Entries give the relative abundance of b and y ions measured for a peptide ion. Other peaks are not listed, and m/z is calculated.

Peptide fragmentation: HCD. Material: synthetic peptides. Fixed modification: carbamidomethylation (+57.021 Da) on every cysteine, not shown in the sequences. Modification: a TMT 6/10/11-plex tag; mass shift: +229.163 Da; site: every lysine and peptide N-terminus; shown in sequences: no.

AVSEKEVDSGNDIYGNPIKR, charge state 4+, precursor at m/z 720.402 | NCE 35
175.119 599 y1
248.176 699 y4^3
301.207 400 b1
371.760 200 y4^2
400.276 300 b2
457.293 100 y6^2
487.308 300 b3
538.824 200 y7^2
551.829 500 b6^2
595.366 699 y8^2
601.363 300 b7^2
616.350 200 b4
658.877 799 b8^2
702.393 100 b9^2
730.904 100 b10^2
742.514 200 y4
781.928 500 y12^2
787.925 100 b11^2
839.442 100 y13^2
845.438 999 b12^2
901.980 100 b13^2
902.164 200 b19^3
913.578 300 y6
1076.641 300 y7

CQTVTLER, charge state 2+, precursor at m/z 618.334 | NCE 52
175.119 999 y1
304.162 80 y2
390.201 410 b1
417.246 70 y3
518.259 450 b2
617.362 40 y5
619.307 460 b3
718.376 160 b4
819.423 60 b5
846.468 30 y7

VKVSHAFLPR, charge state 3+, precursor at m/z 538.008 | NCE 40
175.119 999 y1
272.172 170 y2
329.239 100 b1
343.752 130 b2^2
370.714 30 y6^2
385.256 70 y3
393.286 80 b3^2
436.802 240 b4^2
505.332 450 b5^2
532.324 140 y4
540.850 420 b6^2
603.361 240 y5
614.384 170 b7^2
642.393 130 y9^2
670.926 40 b8^2
740.420 120 y6
827.452 170 y7
872.597 30 b4
926.521 70 y8

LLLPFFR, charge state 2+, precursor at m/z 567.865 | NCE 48
175.119 999 y1
322.187 120 y2
340.200 10 y5^2
343.254 809 b1
456.338 859 b2
469.256 20 y3
566.309 230 y4
569.422 639 b3
666.475 20 b4
679.393 60 y5
792.477 70 y6
813.544 30 b5

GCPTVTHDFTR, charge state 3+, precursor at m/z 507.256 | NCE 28
175.119 222 y1
338.164 666 y5^2
388.688 666 y6^2
423.235 555 y3
438.222 111 y7^2
447.222 555 b2
491.753 111 b7^2
538.262 666 y4
549.266 222 b8^2
645.323 666 b4
675.321 777 y5
744.391 444 b5
776.369 999 y6
845.439 222 b6
875.437 222 y7

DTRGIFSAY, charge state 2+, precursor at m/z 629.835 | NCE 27
182.081 310 y1
253.118 200 y2
330.187 40 b4^2
340.150 60 y3
345.197 999 b1
386.729 140 b5^2
460.264 190 b6^2
487.219 50 y4
503.780 360 b7^2
539.298 929 b8^2
602.346 110 b3
772.451 40 b5
813.425 30 y7
914.473 829 y8
919.520 60 b6
1006.552 50 b7
1077.589 60 b8

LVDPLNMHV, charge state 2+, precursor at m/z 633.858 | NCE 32
255.145 639 y2
343.254 80 b1
386.186 100 y3
442.323 90 b2
500.229 60 y4
557.350 999 b3
575.318 220 b8^2
654.402 120 b4
710.365 300 y6
767.486 170 b5
825.392 10 y7
881.529 450 b6
924.461 10 y8
1012.570 460 b7

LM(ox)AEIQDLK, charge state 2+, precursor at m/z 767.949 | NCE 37
343.254 490 b1
376.276 529 y1
489.360 999 y2
490.290 70 b2
561.327 40 b3
604.387 240 y3
690.369 110 b4
732.445 270 y4
803.453 30 b5
845.529 210 y5
931.512 20 b6
974.572 120 y6
1045.609 210 y7
1159.623 20 b8
1192.645 20 y8

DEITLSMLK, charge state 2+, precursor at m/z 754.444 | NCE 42
345.197 679 b1
376.276 629 y1
474.240 999 b2
489.360 260 y2
587.324 340 b3
620.400 130 y3
688.371 370 b4
707.432 230 y4
801.456 170 b5
820.516 90 y5
888.488 220 b6
921.564 100 y6
1019.528 50 b7
1034.648 30 y7
1132.612 30 b8
1163.691 20 y8

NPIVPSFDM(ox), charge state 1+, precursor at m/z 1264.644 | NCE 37
166.053 30 y1
281.080 40 y2
344.213 719 b1
428.149 20 y3
441.266 460 b2
515.181 10 y4
554.350 999 b3
612.233 80 y5
653.418 410 b4
837.503 10 b6